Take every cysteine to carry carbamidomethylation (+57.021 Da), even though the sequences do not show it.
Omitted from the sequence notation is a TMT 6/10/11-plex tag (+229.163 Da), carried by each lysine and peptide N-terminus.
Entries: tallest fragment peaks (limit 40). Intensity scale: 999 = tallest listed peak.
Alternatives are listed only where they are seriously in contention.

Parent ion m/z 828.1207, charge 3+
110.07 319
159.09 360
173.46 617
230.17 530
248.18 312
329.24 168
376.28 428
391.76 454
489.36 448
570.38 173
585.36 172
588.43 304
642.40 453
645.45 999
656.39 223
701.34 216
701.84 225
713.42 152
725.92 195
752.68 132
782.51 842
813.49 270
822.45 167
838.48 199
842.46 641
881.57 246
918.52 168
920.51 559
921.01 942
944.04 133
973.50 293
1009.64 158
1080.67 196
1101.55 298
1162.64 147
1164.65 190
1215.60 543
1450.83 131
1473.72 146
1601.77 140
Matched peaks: 376.28 y1 +K, 489.36 y2 +L, 588.43 y3 +V, 645.45 y4 +G, 782.51 y5 +H, 391.76 y5²⁺, 881.57 y6 +V, 1009.64 y7 +Q, 1080.67 y8 +A, 329.24 b1 +V, 585.36 b3 +QQ, 656.39 b4 +A, 713.42 b5 +G, 842.46 b6 +E, 973.50 b7 +M, 1101.55 b8 +Q, 1215.60 b9 +N, 110.07 imm. H, 159.09 imm. W, 230.17 intact tag
Putative peptide: VQQAGEMQNWAQVHGVLK at M+1
Confidence: probable, 90%
Molecular formula: C104[13C]8H179N29[15N]2O30S; Calculated mass: 2480.3364 Da; Matched intensity: 58%; Backbone bonds with an ion: 16 of 17; Residues whose order the peaks leave open: none

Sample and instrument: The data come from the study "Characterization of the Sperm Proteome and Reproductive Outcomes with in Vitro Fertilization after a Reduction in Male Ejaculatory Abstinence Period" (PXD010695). Source species: Homo sapiens. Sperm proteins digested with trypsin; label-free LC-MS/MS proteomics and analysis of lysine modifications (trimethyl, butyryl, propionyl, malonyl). Recorded for this sample: material: sperm from semen; clinical group: normal. Peptides were produced with trypsin as the protease. Tandem mass spectra were obtained on Orbitrap Fusion by means of HCD fragmentation.